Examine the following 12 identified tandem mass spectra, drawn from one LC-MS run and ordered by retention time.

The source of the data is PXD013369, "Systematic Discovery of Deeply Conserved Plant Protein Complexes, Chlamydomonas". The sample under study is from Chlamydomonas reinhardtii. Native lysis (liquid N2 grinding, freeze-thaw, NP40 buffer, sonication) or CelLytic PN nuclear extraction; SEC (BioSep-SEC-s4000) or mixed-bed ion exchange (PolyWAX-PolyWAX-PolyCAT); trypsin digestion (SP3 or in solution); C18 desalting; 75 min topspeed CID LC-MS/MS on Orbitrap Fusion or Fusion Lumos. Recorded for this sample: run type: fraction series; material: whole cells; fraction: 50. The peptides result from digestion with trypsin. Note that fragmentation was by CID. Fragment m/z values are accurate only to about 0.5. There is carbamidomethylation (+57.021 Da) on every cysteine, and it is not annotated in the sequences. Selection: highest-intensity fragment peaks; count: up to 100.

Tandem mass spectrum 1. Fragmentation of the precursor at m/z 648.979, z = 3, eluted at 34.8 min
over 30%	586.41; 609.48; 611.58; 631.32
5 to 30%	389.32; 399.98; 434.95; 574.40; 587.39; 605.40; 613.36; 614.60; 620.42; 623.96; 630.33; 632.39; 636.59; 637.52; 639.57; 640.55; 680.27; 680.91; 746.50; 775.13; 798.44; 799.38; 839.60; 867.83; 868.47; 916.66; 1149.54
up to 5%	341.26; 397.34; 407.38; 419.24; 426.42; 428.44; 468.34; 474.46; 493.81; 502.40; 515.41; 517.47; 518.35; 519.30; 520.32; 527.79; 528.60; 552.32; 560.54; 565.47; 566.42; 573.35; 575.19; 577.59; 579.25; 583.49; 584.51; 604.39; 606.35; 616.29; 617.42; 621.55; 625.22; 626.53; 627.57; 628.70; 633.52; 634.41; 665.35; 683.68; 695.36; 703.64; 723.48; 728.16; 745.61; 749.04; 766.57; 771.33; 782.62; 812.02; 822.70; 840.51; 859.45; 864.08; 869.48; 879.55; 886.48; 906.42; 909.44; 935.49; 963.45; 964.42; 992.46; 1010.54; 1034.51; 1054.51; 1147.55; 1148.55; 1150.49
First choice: LPGEGPNPFTHPDPGQER, very high
PTMs: none; Calculated mass: 1943.9126 Da; Explained intensity: 41%; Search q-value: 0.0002; Protein match: Copper-containing nitrite reductase (CHLRE_08g360550v5, A0A2K3DGH0); Residues whose order the peaks leave open: G3-E4, P6-N7, P8-F9, P12-D13, P14-R18
Annotated peaks:
586.41,y_5
798.44,y_7
935.49,y_8
746.50,y_13^2
775.13,y_14^2
867.83,y_16^2
611.58,y_17^3
397.34,b_4
665.35,b_7
909.44,b_9
1010.54,b_10
1147.55,b_11
680.27,b_13^2
605.40,y_17-18^3
587.39,y_5 13C
799.38,y_7 13C
1148.55,b_11 13C

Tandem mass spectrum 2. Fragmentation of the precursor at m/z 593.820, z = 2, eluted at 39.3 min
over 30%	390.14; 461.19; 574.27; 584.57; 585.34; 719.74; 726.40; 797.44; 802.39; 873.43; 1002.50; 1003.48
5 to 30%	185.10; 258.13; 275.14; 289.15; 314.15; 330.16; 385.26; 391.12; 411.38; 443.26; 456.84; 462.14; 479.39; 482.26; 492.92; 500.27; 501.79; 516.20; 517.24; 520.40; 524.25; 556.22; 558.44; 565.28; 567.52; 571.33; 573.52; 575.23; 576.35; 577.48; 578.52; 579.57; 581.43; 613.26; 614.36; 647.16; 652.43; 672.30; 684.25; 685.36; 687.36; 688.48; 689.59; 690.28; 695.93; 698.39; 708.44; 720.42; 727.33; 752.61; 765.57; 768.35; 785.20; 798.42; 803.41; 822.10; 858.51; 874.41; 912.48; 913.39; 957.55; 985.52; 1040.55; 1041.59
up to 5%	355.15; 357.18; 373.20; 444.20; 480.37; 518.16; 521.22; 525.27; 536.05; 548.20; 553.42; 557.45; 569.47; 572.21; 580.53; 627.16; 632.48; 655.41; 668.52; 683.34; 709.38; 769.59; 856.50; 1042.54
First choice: ALEADLLADQK, very high
PTMs: none; Calculated mass: 1185.6241 Da; Explained intensity: 65%; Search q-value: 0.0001; Protein match: anthranilate synthase (CHLRE_06g306601v5, A0A2K3DRC8); Residues whose order the peaks leave open: none
Annotated peaks:
275.14,y_2
390.14,y_3
461.19,y_4
574.27,y_5
687.36,y_6
802.39,y_7
873.43,y_8
1002.50,y_9
501.79,y_9^2
558.44,y_10^2
185.10,b_2
314.15,b_3
385.26,b_4
500.27,b_5
613.26,b_6
726.40,b_7
797.44,b_8
912.48,b_9
1040.55,b_10
258.13,y_2-17
373.20,y_3-17
443.26,y_4-18
856.50,y_8-17
985.52,y_9-17
482.26,b_5-18
708.44,b_7-18
357.18,a_4
698.39,a_7
584.57,parent-18^2
391.12,y_3 13C
462.14,y_4 13C
614.36,b_6 13C
688.48,y_6 13C
709.38,b_7-18 13C
727.33,b_7 13C
798.42,b_8 13C
803.41,y_7 13C
874.41,y_8 13C
913.39,b_9 13C
1003.48,y_9 13C
1041.59,b_10 13C

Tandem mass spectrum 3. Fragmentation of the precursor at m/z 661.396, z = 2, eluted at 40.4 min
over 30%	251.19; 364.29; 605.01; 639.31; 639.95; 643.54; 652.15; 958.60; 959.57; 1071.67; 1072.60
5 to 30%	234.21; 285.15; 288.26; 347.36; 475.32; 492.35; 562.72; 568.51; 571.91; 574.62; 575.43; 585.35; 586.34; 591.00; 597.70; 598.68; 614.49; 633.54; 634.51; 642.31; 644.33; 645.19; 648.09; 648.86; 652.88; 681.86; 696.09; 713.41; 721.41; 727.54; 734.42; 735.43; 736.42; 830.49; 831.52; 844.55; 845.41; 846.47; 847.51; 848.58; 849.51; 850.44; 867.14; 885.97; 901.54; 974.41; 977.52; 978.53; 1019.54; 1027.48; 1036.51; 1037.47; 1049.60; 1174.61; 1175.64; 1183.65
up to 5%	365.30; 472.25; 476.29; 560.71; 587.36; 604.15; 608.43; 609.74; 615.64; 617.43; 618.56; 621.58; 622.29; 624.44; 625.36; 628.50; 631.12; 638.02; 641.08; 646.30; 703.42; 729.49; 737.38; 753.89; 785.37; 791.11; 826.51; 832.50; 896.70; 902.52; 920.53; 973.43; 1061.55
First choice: LHIGATDVIVGVK, very high
PTMs: none; Calculated mass: 1320.7765 Da; Explained intensity: 42%; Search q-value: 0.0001; Protein match: Ribosomal RNA-processing protein 42 (CHLRE_03g188200v5, A0A2K3DY78); Residues whose order the peaks leave open: V8-I9, G11-V12
Annotated peaks:
614.49,y_6
729.49,y_7
830.49,y_8
901.54,y_9
958.60,y_10
1071.67,y_11
605.01,y_12^2
251.19,b_2
364.29,b_3
492.35,b_5
920.53,b_9
1019.54,b_10
1175.64,b_12
652.15,parent-18^2
831.52,y_8 13C
959.57,y_10 13C
1072.60,y_11 13C

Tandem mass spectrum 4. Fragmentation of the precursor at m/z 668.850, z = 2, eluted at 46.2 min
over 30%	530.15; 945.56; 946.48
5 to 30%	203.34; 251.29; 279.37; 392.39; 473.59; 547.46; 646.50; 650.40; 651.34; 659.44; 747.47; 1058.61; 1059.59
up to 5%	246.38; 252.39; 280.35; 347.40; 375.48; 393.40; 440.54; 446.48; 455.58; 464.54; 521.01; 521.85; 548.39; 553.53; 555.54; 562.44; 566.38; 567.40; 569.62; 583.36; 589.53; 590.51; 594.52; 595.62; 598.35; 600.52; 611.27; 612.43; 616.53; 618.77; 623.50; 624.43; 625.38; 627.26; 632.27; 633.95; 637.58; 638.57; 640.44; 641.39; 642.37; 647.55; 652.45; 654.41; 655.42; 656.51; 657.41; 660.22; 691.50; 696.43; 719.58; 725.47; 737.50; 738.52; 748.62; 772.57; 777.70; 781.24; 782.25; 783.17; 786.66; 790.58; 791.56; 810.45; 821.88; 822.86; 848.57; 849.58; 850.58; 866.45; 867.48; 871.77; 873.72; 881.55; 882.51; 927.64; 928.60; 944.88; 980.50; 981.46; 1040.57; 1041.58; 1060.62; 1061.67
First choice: FMLPTTVTAEAR, very high
PTMs: none; Calculated mass: 1335.6857 Da; Explained intensity: 68%; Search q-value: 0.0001; Protein match: Suppressor of forked domain-containing protein (CHLRE_16g670300v5, A0A2K3CUA0); Residues whose order the peaks leave open: A9-R12
Annotated peaks:
446.48,y_4
547.46,y_5
646.50,y_6
747.47,y_7
848.57,y_8
945.56,y_9
473.59,y_9^2
1058.61,y_10
530.15,y_10^2
595.62,y_11^2
279.37,b_2
392.39,b_3
790.58,b_7
927.64,y_9-18
772.57,b_7-18
251.29,a_2
393.40,b_3 13C
548.39,y_5 13C
647.55,y_6 13C
748.62,y_7 13C
791.56,b_7 13C
849.58,y_8 13C
928.60,y_9-18 13C
946.48,y_9 13C
1059.59,y_10 13C

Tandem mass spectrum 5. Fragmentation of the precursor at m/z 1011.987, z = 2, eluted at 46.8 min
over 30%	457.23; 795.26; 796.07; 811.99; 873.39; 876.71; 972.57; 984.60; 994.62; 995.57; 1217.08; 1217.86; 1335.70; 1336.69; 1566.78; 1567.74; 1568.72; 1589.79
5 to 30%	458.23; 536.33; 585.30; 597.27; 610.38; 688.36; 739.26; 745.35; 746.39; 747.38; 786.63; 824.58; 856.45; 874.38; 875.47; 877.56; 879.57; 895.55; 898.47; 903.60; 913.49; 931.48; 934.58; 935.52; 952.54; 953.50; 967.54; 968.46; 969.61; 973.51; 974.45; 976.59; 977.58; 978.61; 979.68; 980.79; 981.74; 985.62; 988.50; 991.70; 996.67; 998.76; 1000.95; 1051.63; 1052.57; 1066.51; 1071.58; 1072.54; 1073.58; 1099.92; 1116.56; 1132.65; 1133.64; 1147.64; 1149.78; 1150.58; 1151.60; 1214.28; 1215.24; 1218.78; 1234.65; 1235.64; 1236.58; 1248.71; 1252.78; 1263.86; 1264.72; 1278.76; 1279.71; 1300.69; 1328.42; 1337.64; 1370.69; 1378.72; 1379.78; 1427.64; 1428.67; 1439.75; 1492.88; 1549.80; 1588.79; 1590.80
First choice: GVDYPGVTYVVQCGAPANR, very high
PTMs: only the fixed ones; Calculated mass: 2021.9629 Da; Explained intensity: 30%; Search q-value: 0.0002; Protein match: ATP-dependent RNA helicase (CHLRE_16g661900v5, A0A2K3CTK9); Residues whose order the peaks leave open: G1-D3, P5-V7, G14-A15, P16-R19
Annotated peaks:
457.23,y_4
585.30,y_6
745.35,y_7
873.39,y_8
972.57,y_9
1071.58,y_10
536.33,y_10^2
1234.65,y_11
1335.70,y_12
1588.79,y_15
795.26,y_15^2
876.71,y_16^2
688.36,b_7
952.54,b_9
1051.63,b_10
1150.58,b_11
1278.76,b_12
1566.78,b_15
856.45,y_8-17
1132.65,b_11-18
458.23,y_4 13C
746.39,y_7 13C
953.50,b_9 13C
973.51,y_9 13C
1072.54,y_10 13C
1151.60,b_11 13C

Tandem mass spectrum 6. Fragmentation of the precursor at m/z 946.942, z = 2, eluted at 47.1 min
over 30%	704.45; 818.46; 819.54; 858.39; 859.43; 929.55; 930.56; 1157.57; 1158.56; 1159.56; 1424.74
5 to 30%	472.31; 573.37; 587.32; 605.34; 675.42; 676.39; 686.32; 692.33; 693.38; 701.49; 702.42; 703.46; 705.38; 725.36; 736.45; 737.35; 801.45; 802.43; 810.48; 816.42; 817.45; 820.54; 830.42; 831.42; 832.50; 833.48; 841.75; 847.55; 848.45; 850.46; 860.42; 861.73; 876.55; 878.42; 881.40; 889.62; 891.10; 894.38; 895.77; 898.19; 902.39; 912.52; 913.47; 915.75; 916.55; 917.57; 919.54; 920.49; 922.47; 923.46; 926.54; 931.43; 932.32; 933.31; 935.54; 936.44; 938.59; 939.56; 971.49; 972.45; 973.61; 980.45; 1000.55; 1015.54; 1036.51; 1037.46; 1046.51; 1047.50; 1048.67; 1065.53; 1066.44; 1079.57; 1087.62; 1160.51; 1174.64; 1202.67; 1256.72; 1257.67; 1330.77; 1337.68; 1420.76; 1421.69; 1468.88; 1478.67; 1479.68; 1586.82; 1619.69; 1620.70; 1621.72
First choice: ICAEYVWIGGSMHDVR, high
PTMs: only the fixed ones; Calculated mass: 1891.8709 Da; Explained intensity: 12%; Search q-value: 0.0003; Residues whose order the peaks leave open: I1-Y5, G10-R16
Annotated peaks:
801.45,y_7
858.39,y_8
971.49,y_9
1157.57,y_10
1256.72,y_11
736.45,b_6
922.47,b_7
894.38,a_7
737.35,b_6 13C
802.43,y_7 13C
923.46,b_7 13C

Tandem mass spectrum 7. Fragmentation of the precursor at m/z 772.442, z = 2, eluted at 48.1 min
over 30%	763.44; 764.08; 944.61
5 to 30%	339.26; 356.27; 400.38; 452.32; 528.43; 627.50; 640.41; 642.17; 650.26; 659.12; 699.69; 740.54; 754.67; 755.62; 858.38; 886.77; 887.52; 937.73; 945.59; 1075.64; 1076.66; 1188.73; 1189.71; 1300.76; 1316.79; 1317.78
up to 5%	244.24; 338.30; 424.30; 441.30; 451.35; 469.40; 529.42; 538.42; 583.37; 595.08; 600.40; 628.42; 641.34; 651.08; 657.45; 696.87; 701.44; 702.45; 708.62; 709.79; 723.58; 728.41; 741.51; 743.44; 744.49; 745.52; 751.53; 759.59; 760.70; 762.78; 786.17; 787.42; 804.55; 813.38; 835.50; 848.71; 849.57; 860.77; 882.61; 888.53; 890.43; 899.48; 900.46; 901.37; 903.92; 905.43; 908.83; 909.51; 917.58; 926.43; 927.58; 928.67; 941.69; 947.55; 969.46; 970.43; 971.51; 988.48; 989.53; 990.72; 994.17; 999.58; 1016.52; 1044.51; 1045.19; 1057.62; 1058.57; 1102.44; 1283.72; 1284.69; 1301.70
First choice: QVQIMGFLVQRPK, very high
PTMs: none; Calculated mass: 1542.8705 Da; Explained intensity: 50%; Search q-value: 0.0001; Residues whose order the peaks leave open: Q1-V2, P12-K13
Annotated peaks:
244.24,y_2
400.38,y_3
528.43,y_4
627.50,y_5
740.54,y_6
944.61,y_8
1075.64,y_9
1188.73,y_10
1316.79,y_11
659.12,y_11^2
356.27,b_3
469.40,b_4
600.40,b_5
657.45,b_6
804.55,b_7
917.58,b_8
1016.52,b_9
1300.76,b_11
723.58,y_6-17
927.58,y_8-17
1057.62,y_9-18
338.30,b_3-18
339.26,b_3-17
451.35,b_4-18
452.32,b_4-17
583.37,b_5-17
640.41,b_6-17
787.42,b_7-17
899.48,b_8-18
900.46,b_8-17
999.58,b_9-17
1283.72,b_11-17
441.30,a_4
763.44,parent-18^2
529.42,y_4 13C
628.42,y_5 13C
641.34,b_6-17 13C
741.51,y_6 13C
901.37,b_8-17 13C
945.59,y_8 13C
1076.66,y_9 13C
1189.71,y_10 13C
1284.69,b_11-17 13C
1301.70,b_11 13C
1317.78,y_11 13C

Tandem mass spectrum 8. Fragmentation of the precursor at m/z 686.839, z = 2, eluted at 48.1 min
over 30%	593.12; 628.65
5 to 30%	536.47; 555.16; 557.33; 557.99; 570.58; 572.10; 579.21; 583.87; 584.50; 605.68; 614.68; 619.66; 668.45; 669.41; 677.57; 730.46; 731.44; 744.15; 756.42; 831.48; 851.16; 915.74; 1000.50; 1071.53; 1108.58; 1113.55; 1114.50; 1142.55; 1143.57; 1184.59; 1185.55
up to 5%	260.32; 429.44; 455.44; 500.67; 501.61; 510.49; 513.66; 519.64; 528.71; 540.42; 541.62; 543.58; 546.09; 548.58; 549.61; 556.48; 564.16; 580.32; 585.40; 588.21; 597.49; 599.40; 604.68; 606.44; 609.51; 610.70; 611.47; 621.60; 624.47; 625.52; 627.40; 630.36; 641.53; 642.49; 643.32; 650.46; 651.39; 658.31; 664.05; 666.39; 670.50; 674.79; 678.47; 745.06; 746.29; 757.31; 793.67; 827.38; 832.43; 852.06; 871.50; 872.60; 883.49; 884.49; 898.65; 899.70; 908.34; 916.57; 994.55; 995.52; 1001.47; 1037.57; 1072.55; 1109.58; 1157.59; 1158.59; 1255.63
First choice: FSAHLAEDEIAAV, high
PTMs: none; Calculated mass: 1371.6670 Da; Explained intensity: 38%; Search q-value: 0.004; Protein match: Ferredoxin thioredoxin reductase alpha chain domain-containing protein (CHLRE_16g687294v5, A8JA70); Residues whose order the peaks leave open: F1-A6
Annotated peaks:
260.32,y_3
627.40,b_6
756.42,b_7
871.50,b_8
1000.50,b_9
1113.55,b_10
1184.59,b_11
593.12,b_11^2
1255.63,b_12
628.65,b_12^2
757.31,b_7 13C
872.60,b_8 13C
1001.47,b_9 13C
1114.50,b_10 13C
1185.55,b_11 13C

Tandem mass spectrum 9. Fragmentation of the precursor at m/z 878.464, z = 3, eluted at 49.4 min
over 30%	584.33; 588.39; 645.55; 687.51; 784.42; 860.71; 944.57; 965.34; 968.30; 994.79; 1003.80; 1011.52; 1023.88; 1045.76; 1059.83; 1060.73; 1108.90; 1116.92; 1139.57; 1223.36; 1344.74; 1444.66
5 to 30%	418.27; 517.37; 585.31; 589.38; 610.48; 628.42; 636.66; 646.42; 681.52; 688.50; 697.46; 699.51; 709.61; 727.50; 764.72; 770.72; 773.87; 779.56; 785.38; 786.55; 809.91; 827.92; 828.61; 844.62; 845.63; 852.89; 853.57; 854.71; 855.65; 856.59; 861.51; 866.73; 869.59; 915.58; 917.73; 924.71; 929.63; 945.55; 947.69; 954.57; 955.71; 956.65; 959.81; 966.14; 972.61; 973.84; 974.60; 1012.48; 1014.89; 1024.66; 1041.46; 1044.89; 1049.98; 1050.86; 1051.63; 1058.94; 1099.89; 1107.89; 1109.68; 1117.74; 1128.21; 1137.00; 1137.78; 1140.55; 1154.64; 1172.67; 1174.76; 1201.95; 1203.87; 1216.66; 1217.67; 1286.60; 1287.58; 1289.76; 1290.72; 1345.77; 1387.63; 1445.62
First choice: TSGGVLLATESAEKPTFGTVVAVGEGR, very high
PTMs: none; Calculated mass: 2632.3708 Da; Explained intensity: 40%; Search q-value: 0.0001; Protein match: 20 kDa chaperonin, chloroplastic (CHLRE_08g358562v5, A0A2K3DG79); Residues whose order the peaks leave open: T1-S2, G3-V5, S11-A12, P15-F17, G18-T19, G24-E25, G26-R27
Annotated peaks:
418.27,y_4
517.37,y_5
588.39,y_6
687.51,y_7
786.55,y_8
944.57,y_10
1289.76,y_13
645.55,y_13^2
709.61,y_14^2
773.87,y_15^2
917.73,y_18^2
968.30,y_19^2
1003.80,y_20^2
1116.92,y_22^2
1223.36,y_25^2
628.42,b_7
699.51,b_8
929.63,b_10
1216.66,b_13
1344.74,b_14
924.71,b_19^2
1023.88,b_21^2
1108.90,b_23^2
1201.95,b_25^2
869.59,y_9-18
589.38,y_6 13C
688.50,y_7 13C
945.55,y_10 13C
1217.67,b_13 13C
1290.72,y_13 13C
1345.77,b_14 13C

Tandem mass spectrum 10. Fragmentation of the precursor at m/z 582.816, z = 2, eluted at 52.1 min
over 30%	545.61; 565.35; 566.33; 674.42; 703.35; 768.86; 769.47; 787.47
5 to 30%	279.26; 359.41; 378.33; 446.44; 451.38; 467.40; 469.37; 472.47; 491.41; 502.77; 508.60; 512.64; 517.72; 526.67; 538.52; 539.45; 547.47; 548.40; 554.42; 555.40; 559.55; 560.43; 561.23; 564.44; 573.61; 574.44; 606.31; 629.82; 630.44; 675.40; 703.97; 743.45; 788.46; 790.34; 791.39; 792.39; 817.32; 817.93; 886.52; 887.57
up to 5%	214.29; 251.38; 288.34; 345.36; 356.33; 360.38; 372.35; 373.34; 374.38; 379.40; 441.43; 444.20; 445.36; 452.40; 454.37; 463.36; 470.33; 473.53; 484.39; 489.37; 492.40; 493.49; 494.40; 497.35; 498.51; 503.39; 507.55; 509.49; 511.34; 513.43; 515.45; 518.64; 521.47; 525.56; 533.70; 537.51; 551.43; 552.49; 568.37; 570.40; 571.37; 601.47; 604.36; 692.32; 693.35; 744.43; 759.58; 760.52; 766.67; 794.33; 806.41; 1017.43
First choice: YDVLDSIALR, very high
PTMs: none; Calculated mass: 1163.6186 Da; Explained intensity: 19%; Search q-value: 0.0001; Protein match: USP domain-containing protein (CHLRE_12g508250v5, A0A2K3D2Q9); Residues whose order the peaks leave open: Y1-D2, L9-R10
Annotated peaks:
288.34,y_2
359.41,y_3
472.47,y_4
559.55,y_5
674.42,y_6
787.47,y_7
886.52,y_8
279.26,b_2
378.33,b_3
491.41,b_4
606.31,b_5
806.41,b_7
454.37,y_4-18
463.36,a_4
379.40,b_3 13C
492.40,b_4 13C
560.43,y_5 13C
887.57,y_8 13C

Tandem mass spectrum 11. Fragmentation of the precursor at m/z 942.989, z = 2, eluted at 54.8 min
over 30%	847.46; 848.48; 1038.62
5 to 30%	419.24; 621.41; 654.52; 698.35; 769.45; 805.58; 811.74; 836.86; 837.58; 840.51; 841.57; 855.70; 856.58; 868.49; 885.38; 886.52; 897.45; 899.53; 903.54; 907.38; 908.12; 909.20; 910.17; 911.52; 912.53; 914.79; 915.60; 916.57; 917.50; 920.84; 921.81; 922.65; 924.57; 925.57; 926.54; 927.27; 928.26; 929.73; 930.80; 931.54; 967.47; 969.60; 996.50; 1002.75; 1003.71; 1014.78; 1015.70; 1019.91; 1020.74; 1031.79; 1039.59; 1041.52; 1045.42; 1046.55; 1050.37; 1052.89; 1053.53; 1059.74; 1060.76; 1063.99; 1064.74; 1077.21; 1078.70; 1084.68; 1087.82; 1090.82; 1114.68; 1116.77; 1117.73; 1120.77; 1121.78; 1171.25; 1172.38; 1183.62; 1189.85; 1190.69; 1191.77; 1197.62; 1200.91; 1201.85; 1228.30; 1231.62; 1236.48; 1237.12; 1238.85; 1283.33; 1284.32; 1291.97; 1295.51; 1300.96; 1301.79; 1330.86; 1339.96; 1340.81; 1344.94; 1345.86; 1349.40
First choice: AAVVAELDAVVPESDPFR, high
PTMs: none; Calculated mass: 1883.9629 Da; Explained intensity: 33%; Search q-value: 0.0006; Residues whose order the peaks leave open: A1-E6, P12-E13, S14-D15, P16-R18
Annotated peaks:
419.24,y_3
621.41,y_5
847.46,y_7
1045.42,y_9
1116.77,y_10
1231.62,y_11
1344.94,y_12
654.52,b_7
769.45,b_8
840.51,b_9
1038.62,b_11
841.57,b_9 13C
848.48,y_7 13C
1039.59,b_11 13C
1046.55,y_9 13C
1345.86,y_12 13C

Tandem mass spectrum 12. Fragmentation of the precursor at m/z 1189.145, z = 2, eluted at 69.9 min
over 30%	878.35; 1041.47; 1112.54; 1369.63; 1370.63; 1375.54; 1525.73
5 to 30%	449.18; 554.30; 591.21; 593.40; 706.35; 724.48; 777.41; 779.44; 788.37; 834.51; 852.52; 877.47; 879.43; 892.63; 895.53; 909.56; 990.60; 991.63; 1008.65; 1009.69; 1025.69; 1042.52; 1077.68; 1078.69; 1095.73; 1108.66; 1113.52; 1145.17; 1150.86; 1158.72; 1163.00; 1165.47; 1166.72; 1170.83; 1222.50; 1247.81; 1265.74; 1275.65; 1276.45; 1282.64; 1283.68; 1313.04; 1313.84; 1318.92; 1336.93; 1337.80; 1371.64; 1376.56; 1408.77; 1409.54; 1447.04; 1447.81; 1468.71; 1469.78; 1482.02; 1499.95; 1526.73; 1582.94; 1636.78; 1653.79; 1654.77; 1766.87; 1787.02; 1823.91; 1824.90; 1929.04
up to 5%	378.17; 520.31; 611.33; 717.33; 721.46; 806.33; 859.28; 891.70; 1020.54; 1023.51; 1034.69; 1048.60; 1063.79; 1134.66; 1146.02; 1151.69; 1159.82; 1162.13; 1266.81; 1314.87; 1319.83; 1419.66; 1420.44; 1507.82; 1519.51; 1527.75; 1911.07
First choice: LLTLLGLQGVSVAAYTADAAAACK, very high
PTMs: only the fixed ones; Calculated mass: 2376.2723 Da; Explained intensity: 72%; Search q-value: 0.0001; Protein match: Fe-assimilating protein 1 (h43, Q9LD42); Residues whose order the peaks leave open: L1-T3, V12-A13, A22-K24
Annotated peaks:
378.17,y_3
449.18,y_4
520.31,y_5
591.21,y_6
706.35,y_7
777.41,y_8
878.35,y_9
1041.47,y_10
1112.54,y_11
1282.64,y_13
1369.63,y_14
1468.71,y_15
1525.73,y_16
1653.79,y_17
1766.87,y_18
1823.91,y_19
1025.69,y_21^2
554.30,b_5
611.33,b_6
724.48,b_7
852.52,b_8
909.56,b_9
1008.65,b_10
1095.73,b_11
1265.74,b_13
1336.93,b_14
1499.95,b_15
1787.02,b_18
1929.04,b_20
1023.51,y_10-18
1165.47,y_12-18
1507.82,y_16-18
1636.78,y_17-17
593.40,b_6-18
834.51,b_8-18
891.70,b_9-18
892.63,b_9-17
990.60,b_10-18
1077.68,b_11-18
1247.81,b_13-18
1318.92,b_14-18
1482.02,b_15-18
1582.94,b_16-18
1911.07,b_20-18
1166.72,a_12
879.43,y_9 13C
1009.69,b_10 13C
1042.52,y_10 13C
1113.52,y_11 13C
1266.81,b_13 13C
1283.68,y_13 13C
1337.80,b_14 13C
1370.63,y_14 13C
1469.78,y_15 13C
1526.73,y_16 13C
1654.77,y_17 13C
1824.90,y_19 13C